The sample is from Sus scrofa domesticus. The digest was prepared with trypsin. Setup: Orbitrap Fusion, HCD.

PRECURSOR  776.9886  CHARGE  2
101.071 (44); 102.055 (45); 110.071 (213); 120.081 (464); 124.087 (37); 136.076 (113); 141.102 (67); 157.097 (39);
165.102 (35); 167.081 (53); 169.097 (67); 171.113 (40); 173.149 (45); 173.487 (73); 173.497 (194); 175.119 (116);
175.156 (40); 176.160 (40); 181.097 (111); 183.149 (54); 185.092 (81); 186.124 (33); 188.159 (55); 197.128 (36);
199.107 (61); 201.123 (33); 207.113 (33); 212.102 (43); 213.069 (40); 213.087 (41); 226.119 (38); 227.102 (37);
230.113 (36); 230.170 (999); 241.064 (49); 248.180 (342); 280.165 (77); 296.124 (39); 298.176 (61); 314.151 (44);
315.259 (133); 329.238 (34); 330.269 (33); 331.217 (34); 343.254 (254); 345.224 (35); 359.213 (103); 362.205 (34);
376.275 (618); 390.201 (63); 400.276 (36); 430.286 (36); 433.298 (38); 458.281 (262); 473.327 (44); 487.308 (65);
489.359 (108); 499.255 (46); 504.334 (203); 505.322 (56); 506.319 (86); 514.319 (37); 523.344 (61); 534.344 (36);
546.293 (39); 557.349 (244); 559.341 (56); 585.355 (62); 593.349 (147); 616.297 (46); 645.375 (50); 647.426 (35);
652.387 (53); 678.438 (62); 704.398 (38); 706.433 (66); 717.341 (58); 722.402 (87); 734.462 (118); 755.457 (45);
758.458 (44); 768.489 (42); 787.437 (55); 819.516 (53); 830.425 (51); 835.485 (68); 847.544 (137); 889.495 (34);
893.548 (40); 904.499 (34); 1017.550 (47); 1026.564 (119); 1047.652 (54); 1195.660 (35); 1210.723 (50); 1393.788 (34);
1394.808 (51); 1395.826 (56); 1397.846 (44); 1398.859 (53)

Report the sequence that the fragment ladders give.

Precursor record: m/z 776.9886 | charge 2+ | neutral mass 1551.963 Da.

The y-ion series, read from the C-terminus, with a start of 19.018 (water plus a proton):
y1 376.275: +357.257 = K(+229.16)
y2 489.359: +113.084 = L/I
y 734.462: +245.103 = a gap, perhaps M + N
y 847.544: +113.082 = L/I
y 1047.652: +200.108 = a gap, perhaps L/I + S, or T + V
y 1210.723: +163.071 = Y
Delta mass, final y ion to intact peptide (MH+): 342.25 = L/I with the terminal +229.16

b fragments, read from the N-terminus, starting with one proton (1.007):
b1 343.254: +342.247 = L/I with the terminal +229.16
b2 506.319: +163.065 = Y
b3 593.349: +87.030 = S
b4 706.433: +113.084 = L/I
b5 819.516: +113.083 = L/I

Combined: [TMT6plex]-LYSLL<gap 245.103>LK[TMT6plex]. These steps give only the mass of each gap. L stands for leucine or isoleucine, which have the same mass.

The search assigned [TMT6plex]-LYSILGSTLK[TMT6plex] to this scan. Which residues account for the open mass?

- GST: calculated 245.101, observed 245.103
Total: 1551.964 Da calculated, 1551.963 Da from the precursor.

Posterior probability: 99%
Fragment ions: {"136.076": "imm(Y)", "230.170": "whole tag", "315.259": "a1", "343.254": "b1", "376.275": "y1", "489.359": "y2", "506.319": "b2", "593.349": "b3", "678.438": "a4", "706.433": "b4", "734.462": "y5", "819.516": "b5", "847.544": "y6", "1047.652": "y8", "1210.723": "y9"}